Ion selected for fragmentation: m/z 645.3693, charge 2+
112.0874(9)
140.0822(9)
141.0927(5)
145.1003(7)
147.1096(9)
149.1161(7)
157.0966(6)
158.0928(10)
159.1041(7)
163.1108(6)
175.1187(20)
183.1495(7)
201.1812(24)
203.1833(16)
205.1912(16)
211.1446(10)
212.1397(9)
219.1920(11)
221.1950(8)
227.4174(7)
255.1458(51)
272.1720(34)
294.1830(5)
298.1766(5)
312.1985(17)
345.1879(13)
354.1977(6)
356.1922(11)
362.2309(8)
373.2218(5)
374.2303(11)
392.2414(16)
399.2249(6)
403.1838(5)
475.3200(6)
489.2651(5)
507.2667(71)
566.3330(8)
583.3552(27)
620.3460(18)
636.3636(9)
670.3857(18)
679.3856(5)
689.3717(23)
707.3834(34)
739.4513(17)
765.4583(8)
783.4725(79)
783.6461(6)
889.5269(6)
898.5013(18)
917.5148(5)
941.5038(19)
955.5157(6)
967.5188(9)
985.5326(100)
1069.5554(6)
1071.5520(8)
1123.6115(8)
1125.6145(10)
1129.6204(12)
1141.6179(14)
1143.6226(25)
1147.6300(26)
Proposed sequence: (itraq8)-SDISPLTPR
Assignment confidence: very high, 99%
Not ruled out: none in contention
Chemical formula: C49[13C]7H96N15[15N]O18
Calculated mass: 1288.7294 Da
Cleavages seen: 7 of 8
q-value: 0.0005
Protein match: Microtubule associated protein 1B (MAP1B, A0A452EI94)
Position in protein: 1782-1790
Species: Capra hircus
Neutral mass: 1288.724 Da
Fragment annotation:
- Imm-R-NH3, 112.0874
- y1-NH3, 158.0928
- y1, 175.1187
- internal PL-CO, 183.1495
- internal PL, 211.1446
- y2-NH3, 255.1458
- y2, 272.1720
- internal ISP, 298.1766
- y3-NH3, 356.1922
- y3, 373.2218
- b1, 392.2414
- internal SPLT, 399.2249
- b2-H2O, 489.2651
- b2, 507.2667
- y5-NH3, 566.3330
- y5, 583.3552
- b3, 620.3460
- prec-H2O 2+, 636.3636
- y6, 670.3857
- b4-H2O, 689.3717
- b4, 707.3834
- y7-H2O, 765.4583
- y7, 783.4725
- a6, 889.5269
- y8, 898.5013
- b6, 917.5148

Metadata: The sample under study is from Capra hircus. Conditions of this sample: strain: Anhui white goat; material: ovary; itraq mix: prepubertal and pubertal ovaries. The enzyme used for digestion was trypsin. The instrument was Q Exactive HF.